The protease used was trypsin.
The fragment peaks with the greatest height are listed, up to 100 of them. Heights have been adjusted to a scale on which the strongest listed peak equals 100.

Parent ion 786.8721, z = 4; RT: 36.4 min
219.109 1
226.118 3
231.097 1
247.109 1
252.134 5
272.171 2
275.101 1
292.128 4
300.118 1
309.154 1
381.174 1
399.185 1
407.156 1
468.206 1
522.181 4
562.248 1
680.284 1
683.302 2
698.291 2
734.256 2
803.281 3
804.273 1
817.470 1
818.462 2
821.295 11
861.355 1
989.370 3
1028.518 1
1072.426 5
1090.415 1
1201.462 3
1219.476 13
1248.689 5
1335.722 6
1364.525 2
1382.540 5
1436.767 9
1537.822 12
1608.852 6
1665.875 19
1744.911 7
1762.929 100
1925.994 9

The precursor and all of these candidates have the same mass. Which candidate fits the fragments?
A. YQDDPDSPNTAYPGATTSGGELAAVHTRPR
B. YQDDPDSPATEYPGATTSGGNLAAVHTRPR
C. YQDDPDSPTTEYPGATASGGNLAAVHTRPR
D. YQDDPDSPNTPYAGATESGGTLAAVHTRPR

B. Number of matched b and y ions: 6 for A, 16 for B, 8 for C and 6 for D.

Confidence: 0.99
What each peak is: 1762.929 = y18; 1665.875 = y17; 1219.476 = b11; 1537.822 = y15; 821.295 = b7; 1436.767 = y14; 1925.994 = y19; 1744.911 = y18-H2O; 1608.852 = y16; 1335.722 = y13; 1382.540 = b12; 1072.426 = b10-H2O; 1248.689 = y12; 522.181 = b4; 292.128 = b2; 1201.462 = b11-H2O; 226.118 = PGA internal; 803.281 = b7-H2O; 1364.525 = b12-H2O; 734.256 = b6; 272.171 = y2; 231.097 = TE internal; 300.118 = PDS internal; 468.206 = PDSPA internal; 562.248 = PATEY internal; 804.273 = b7-NH3; 399.185 = PATE internal; 407.156 = b3; 275.101 = b2-NH3